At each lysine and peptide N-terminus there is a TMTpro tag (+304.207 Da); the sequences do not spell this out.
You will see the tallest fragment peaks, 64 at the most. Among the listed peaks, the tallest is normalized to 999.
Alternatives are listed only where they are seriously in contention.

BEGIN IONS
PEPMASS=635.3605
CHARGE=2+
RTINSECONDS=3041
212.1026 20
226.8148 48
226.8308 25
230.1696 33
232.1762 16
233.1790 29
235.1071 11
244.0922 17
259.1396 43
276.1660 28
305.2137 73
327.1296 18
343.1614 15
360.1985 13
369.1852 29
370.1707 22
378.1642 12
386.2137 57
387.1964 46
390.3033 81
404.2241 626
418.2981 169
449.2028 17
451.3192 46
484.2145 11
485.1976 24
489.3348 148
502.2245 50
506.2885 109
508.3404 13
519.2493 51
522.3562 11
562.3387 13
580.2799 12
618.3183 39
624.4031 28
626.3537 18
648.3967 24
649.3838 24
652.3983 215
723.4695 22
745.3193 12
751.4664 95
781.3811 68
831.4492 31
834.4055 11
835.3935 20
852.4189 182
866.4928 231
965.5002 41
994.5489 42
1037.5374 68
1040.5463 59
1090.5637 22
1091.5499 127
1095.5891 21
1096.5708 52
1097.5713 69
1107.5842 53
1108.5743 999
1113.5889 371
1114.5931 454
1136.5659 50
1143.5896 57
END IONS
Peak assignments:
276.17  y2
404.22  y3
519.25  y4
618.32  y5
781.38  y6
852.42  y7
418.30  b1
489.33  b2
652.40  b3
751.47  b4
866.49  b5
994.55  b6
1095.59  b7
259.14  y2-17
386.21  y3-18
387.20  y3-17
502.22  y4-17
834.41  y7-18
835.39  y7-17
390.30  a1
624.40  a3
723.47  a4
626.35  precursor-18^2
235.11  int(AY)
244.09  int(DQ)
343.16  int(VDQ)
378.16  int(YVD)
449.20  int(AYVD)
305.21  cleaved tag
First choice: IAYVDQTR - 0.99
Precursor error: +1.2 ppm; Matched intensity: 45%; Bond coverage: 7 of 7; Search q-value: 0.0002; From protein: Energy-dependent translational throttle protein EttA (ettA, Q6MNC7); Observed mass: 1268.706 Da

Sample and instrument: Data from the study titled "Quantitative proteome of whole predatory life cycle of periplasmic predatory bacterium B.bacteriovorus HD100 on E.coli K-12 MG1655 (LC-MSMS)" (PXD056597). Origin (species): Bdellovibrio bacteriovorus HD100. Conditions of this sample: strain: HD100 and K-12 MG1655; material: cell pellet; genotype: wild type; medium: Ca/HEPES buffer. The digestion used trypsin. The instrument in this experiment was Orbitrap Fusion Lumos.